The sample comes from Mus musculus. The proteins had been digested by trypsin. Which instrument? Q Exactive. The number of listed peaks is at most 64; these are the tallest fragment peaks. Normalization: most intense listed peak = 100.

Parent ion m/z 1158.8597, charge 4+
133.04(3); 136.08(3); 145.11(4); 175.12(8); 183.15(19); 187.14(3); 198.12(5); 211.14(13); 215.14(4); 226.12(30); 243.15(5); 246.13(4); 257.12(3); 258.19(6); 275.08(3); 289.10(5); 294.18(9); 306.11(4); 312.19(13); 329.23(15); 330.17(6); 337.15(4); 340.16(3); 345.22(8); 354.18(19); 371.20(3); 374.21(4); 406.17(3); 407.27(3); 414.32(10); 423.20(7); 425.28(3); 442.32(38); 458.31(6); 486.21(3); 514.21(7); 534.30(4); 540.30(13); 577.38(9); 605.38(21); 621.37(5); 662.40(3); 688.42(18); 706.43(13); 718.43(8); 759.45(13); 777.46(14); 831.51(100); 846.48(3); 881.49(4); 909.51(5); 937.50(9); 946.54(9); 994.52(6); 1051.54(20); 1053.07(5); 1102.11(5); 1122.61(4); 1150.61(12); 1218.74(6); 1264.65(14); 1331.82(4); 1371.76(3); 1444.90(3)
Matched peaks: y1 = 175.12, y3 = 345.22, y4 = 458.31, y5 = 621.37, y7 = 831.51, y8 = 946.54, y9 = 1218.74, y10 = 1331.82, y11 = 1444.90, y18^2 = 1102.11, y23^2 = 1371.76, b1 = 258.19, b2 = 329.23, b3 = 442.32, b4 = 605.38, b5 = 706.43, b6 = 777.46, b7 = 937.50, b8 = 994.52, b9 = 1051.54, b10 = 1150.61, b11 = 1264.65, b5-H2O = 688.42, b6-H2O = 759.45, a3 = 414.32, a4 = 577.38, a10 = 1122.61, internal LP-CO = 183.15, internal IT-CO = 187.14, internal PQ-CO = 198.12, internal LP = 211.14, internal IT = 215.14, internal PQ = 226.12, internal QQ = 257.12, internal C(+57.02)GG = 275.08, internal QC(+57.02) = 289.10, internal PIT-H2O = 294.18, internal PIT = 312.19, internal TLD = 330.17, internal NPQ = 340.16, internal PQQ = 354.18, internal PLY = 374.21, internal LPIT = 425.28, internal PQQC(+57.02) = 514.21, internal PITLD = 540.30, Imm-C(cam) = 133.04, Imm-Y = 136.08, intact tag = 145.11
Possible sequences:
1) (+144.10)-LALYTAC(+57.02)GGVNPQQC(+57.02)LPITLDVGTENEELLK(+144.10)DPLYIGLR | firm
Calculated mass: 4631.4223 Da
Mass error: -2.7 ppm
Cleavages seen: 22 of 38
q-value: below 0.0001
Protein: NADP-dependent malic enzyme (Me1, P06801)
Protein positions: 174-212
Neutral mass: 4631.410 Da